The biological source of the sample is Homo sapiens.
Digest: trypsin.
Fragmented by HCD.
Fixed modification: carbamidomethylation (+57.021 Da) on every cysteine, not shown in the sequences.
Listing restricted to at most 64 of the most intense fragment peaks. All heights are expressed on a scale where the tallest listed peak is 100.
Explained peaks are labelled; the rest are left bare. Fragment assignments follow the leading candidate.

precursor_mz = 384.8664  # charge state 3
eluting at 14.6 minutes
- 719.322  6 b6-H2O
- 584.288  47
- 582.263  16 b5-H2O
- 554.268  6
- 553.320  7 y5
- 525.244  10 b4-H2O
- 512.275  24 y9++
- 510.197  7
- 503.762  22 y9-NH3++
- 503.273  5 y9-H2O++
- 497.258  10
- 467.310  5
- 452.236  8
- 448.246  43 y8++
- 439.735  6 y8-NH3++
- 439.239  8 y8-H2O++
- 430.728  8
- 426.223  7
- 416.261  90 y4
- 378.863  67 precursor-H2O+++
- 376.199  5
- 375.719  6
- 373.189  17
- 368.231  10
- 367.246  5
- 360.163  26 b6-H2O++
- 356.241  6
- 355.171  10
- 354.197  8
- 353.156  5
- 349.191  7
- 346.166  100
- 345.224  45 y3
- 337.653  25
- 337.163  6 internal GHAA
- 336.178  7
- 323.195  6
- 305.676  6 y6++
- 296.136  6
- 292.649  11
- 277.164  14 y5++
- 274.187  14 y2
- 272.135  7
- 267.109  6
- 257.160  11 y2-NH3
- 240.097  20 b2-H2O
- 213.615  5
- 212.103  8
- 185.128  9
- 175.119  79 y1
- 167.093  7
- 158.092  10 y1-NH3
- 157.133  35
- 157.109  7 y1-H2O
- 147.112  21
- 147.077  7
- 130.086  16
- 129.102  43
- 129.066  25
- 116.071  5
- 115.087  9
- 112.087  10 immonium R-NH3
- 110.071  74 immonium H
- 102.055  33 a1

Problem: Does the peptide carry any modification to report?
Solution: No reportable modification.

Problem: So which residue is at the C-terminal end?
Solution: Arginine (R)

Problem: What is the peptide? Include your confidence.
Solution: EQERGHAAVR
ID confidence: 99%

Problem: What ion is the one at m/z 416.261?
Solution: The signal at m/z 416.261 is annotated y4: the last 4 residues (AAVR), charge 1+.